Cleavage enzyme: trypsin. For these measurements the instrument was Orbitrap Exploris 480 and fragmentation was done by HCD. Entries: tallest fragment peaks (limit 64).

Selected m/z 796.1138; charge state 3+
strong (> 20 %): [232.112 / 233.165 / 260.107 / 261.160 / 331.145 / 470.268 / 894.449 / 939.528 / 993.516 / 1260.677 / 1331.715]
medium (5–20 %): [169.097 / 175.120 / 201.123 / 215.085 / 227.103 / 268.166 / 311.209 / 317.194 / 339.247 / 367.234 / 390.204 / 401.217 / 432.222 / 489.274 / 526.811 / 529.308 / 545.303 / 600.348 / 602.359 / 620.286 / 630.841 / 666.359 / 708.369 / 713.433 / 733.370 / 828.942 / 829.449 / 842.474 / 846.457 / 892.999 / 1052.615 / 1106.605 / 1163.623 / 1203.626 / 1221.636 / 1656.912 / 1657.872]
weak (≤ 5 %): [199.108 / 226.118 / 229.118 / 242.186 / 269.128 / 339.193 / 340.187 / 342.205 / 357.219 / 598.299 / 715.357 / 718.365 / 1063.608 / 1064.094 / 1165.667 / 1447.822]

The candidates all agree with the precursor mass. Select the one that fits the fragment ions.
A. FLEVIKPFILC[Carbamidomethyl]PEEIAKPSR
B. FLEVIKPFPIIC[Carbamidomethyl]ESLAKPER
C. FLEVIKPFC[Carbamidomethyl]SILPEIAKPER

Answer: C, FLEVIKPFC[Carbamidomethyl]SILPEIAKPER. Count the b and y ions that match: 9 for A, 14 for B and 20 for C.

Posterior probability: 99%
Peak assignments: 175.120 y1 | 233.165 a2 | 261.160 b2 | 340.187 LPE internal | 342.205 LEV internal | 357.219 y6^2 | 390.204 b3 | 401.217 y3 | 470.268 y8^2 | 489.274 b4 | 526.811 y9^2 | 529.308 y4 | 600.348 y5 | 602.359 b5 | 713.433 y6 | 718.365 PFC[Carbamidomethyl]SIL internal | 828.942 y14^2 | 829.449 y14^2 13C | 842.474 y7 | 892.999 y15^2 | 939.528 y8 | 1052.615 y9 | 1106.605 b19^2 | 1203.626 b10-H2O | 1221.636 b10 | 1447.822 b12
Probably mixed in: C[Carbamidomethyl]VAPGLVWYLDAAR [z=2] - 260.107 b2 | 317.194 y3 | 331.145 b3 | 432.222 y4 | 545.303 y5 | 598.299 b6 | 708.369 y6 | 894.449 y7 | 993.516 y8 | 1163.623 y10 | 1260.677 y11 | 1331.715 y12